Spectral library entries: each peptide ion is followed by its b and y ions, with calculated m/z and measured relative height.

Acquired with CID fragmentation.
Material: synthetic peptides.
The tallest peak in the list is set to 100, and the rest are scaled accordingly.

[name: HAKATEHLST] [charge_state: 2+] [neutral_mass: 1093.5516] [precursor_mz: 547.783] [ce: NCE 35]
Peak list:
(209.103,11) b2
(319.666,1) b6++
(320.182,2) y3
(337.198,1) b3
(379.688,2) y7++
(388.196,10) b7++
(408.235,2) b4
(444.738,100) b8++
(457.241,6) y4
(479.254,19) y9++
(488.254,67) b9++
(509.283,2) b5
(638.326,4) b6
(687.331,2) y6
(758.368,4) y7
(775.385,9) b7
(886.463,10) y8
(888.469,5) b8
(957.500,4) y9
(975.501,1) b9
$$$$

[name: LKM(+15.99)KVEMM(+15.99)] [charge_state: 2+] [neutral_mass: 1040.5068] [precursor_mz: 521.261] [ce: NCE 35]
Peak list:
(166.053,21) y1
(242.186,29) b2
(259.162,7) b4++
(297.094,25) y2
(389.222,14) b3
(426.136,7) y3
(438.738,25) b7++
(464.719,54) y7++
(616.385,18) b5
(653.300,21) y5
(745.428,21) b6
(800.335,100) y6
(876.468,25) b7
$$$$

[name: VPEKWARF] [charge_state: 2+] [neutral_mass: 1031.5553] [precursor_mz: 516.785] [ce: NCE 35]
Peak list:
(166.086,2) y1
(197.128,2) b2
(322.187,2) y2
(326.171,3) b3
(354.203,3) y5++
(393.224,7) y3
(418.724,2) y6++
(434.245,13) b7++
(454.266,4) b4
(467.251,100) y7++
(579.304,21) y4
(707.399,11) y5
(836.441,8) y6
(933.494,3) y7
$$$$

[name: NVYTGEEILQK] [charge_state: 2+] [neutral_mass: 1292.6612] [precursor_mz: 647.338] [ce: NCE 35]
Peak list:
(214.119,14) b2
(275.171,4) y2
(377.182,18) b3
(388.255,10) y3
(478.230,12) b4
(501.340,7) y4
(540.782,20) y9++
(590.316,2) y10++
(630.382,11) y5
(664.294,2) b6
(759.425,6) y6
(793.336,4) b7
(816.446,31) y7
(906.420,8) b8
(917.494,44) y8
(1019.504,7) b9
(1080.557,100) y9
(1147.563,8) b10
$$$$

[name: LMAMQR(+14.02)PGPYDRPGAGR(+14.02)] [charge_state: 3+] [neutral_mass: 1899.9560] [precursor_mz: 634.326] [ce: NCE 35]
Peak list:
(189.135,4) y1
(236.137,1) y5++
(245.132,13) b2
(246.156,4) y2
(314.188,72) y6++
(316.169,11) b3
(317.193,4) y3
(371.701,8) y7++
(373.196,5) b6++
(374.215,9) y4
(421.722,2) b7++
(447.209,6) b4
(450.233,4) b8++
(453.233,3) y8++
(471.267,59) y5
(498.760,6) b9++
(501.759,15) y9++
(530.270,23) y10++
(575.268,8) b5
(578.797,100) y11++
(580.291,8) b10++
(627.369,28) y6
(637.805,2) b11++
(663.855,4) y12++
(715.855,39) b12++
(727.884,10) y13++
(742.395,7) y7
(745.385,14) b6
(764.382,2) b13++
(792.892,18) b14++
(793.404,7) y14++
(828.923,18) y15++
(842.438,5) b7
(856.922,32) b16++
(894.443,12) y16++
(899.459,5) b8
(905.459,2) y8
(1002.512,1) y9
(1059.533,1) y10
(1274.602,44) b11
$$$$

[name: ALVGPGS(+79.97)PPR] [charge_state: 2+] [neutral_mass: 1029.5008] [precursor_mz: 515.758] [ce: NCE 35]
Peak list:
(175.119,13) y1
(185.128,15) b2
(272.172,1) y2
(284.197,11) b3
(297.126,2) y5++
(341.218,19) b4
(345.652,16) y6++
(369.224,19) y3
(374.163,11) y7++
(423.697,100) y8++
(438.271,6) b5
(480.239,7) y9++
(495.293,4) b6
(536.223,4) y4
(593.244,3) y5
(662.291,2) b7
(690.297,44) y6
(747.319,60) y7
(846.387,9) y8
(856.396,2) b9
$$$$

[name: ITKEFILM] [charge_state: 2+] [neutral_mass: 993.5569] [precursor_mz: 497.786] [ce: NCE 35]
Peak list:
(150.058,20) y1
(215.139,18) b2
(236.642,2) b4++
(263.142,47) y2
(343.234,7) b3
(366.718,4) b6++
(376.226,7) y3
(423.260,33) b7++
(441.244,7) y7++
(472.277,3) b4
(523.295,3) y4
(619.345,15) b5
(652.337,5) y5
(732.429,83) b6
(780.432,61) y6
(845.513,100) b7
(881.480,19) y7
$$$$

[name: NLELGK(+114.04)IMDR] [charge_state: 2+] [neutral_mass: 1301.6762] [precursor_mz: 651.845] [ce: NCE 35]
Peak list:
(228.134,25) b2
(290.146,15) y2
(357.177,39) b3
(385.214,2) b6++
(388.708,3) y5++
(417.219,22) y6++
(421.186,31) y3
(441.756,4) b7++
(470.261,15) b4
(473.761,4) y7++
(507.276,4) b8++
(527.282,5) b5
(534.270,37) y4
(538.282,26) y8++
(564.790,61) b9++
(594.824,68) y9++
(769.420,18) b6
(776.408,23) y5
(833.430,100) y6
(882.504,18) b7
(946.514,79) y7
(1013.545,11) b8
(1075.556,40) y8
(1128.572,9) b9
$$$$